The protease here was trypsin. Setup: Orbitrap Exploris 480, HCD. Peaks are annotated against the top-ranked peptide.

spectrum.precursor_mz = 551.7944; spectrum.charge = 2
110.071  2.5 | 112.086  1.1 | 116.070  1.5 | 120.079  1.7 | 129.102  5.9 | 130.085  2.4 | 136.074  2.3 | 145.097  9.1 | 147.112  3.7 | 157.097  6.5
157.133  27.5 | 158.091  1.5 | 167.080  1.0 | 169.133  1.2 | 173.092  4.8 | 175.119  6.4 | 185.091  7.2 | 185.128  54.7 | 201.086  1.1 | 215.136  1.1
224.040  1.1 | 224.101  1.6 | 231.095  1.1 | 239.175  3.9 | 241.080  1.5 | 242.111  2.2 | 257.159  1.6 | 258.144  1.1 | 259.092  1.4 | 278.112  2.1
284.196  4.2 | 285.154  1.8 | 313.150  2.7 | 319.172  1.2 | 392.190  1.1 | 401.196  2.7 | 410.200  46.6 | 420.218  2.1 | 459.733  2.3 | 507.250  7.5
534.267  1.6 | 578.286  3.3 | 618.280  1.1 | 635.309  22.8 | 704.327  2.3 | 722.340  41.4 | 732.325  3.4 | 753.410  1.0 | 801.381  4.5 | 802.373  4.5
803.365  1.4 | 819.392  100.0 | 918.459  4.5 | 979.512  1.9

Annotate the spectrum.
175.119 (y1 +R), 319.172 (y3 +GS), 420.218 (y4 +T), 507.250 (y5 +S), 578.286 (y6 +A), 635.309 (y7 +G), 722.340 (y8 +S), 819.392 (y9 +P), 410.200 (y9^2), 918.459 (y10 +V), 459.733 (y10^2), 185.128 (b2 +AL), 284.196 (b3 +V), 158.091 (y1-17), 618.280 (y7-17), 704.327 (y8-18), 801.381 (y9-18), 802.373 (y9-17), 401.196 (y9-18^2), 157.133 (a2), 157.097 (int PS-28), 167.080 (int PS-18), 185.091 (int PS), 224.101 (int PSG-18), 242.111 (int PSG), 313.150 (int PSGA), 112.086 (imm. R-17)

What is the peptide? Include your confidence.
ALVPSGASTGSR, confident

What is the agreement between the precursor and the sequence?
Calculated m/z: 551.7962; error: -3.3 ppm.

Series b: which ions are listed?
b2 and b3.

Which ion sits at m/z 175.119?
The peak at m/z 175.119 is the ion y1, which here means the last residue (R), charge 1+.